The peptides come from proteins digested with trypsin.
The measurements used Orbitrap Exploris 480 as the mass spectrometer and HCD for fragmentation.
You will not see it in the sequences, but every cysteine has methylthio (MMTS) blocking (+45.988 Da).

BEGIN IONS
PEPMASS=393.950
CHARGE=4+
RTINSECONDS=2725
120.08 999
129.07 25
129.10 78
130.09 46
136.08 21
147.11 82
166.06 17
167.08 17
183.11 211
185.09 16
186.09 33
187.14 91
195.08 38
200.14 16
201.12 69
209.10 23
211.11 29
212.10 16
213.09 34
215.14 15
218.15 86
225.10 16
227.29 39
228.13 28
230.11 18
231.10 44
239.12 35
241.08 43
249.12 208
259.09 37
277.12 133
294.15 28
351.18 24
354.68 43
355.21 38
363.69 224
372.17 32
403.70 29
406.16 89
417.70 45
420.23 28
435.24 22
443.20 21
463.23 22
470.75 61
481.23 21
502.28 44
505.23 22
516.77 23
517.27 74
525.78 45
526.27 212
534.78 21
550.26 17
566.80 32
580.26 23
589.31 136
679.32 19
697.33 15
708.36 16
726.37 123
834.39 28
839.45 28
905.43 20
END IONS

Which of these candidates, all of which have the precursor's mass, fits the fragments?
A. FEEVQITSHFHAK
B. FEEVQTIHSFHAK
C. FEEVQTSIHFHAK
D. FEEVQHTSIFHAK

B fits best. Per candidate, the matched b and y ions number 11 for A, 14 for B, 11 for C and 9 for D.

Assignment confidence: secure
Peaks accounted for:
  120.08 imm F
  129.10 y1-H2O
  130.09 y1-NH3
  147.11 y1
  187.14 internal TI-CO
  200.14 y2-H2O
  201.12 y2-NH3
  209.10 internal HA
  212.10 internal QT-H2O
  215.14 internal TI
  218.15 y2
  225.10 internal HS
  228.13 internal VQ
  230.11 internal QT
  231.10 internal EE-CO
  241.08 internal EE-H2O
  249.12 a2
  259.09 internal EE
  277.12 b2
  354.68 y6-H2O 2+
  355.21 y3
  363.69 y6 2+
  372.17 internal HSF
  406.16 b3
  420.23 y7 2+
  443.20 internal SFHA
  470.75 y8 2+
  502.28 y4
  505.23 b4
  525.78 y9-H2O 2+
  526.27 y9-NH3 2+
  534.78 y9 2+
  589.31 y5
  708.36 y6-H2O
  726.37 y6
  839.45 y7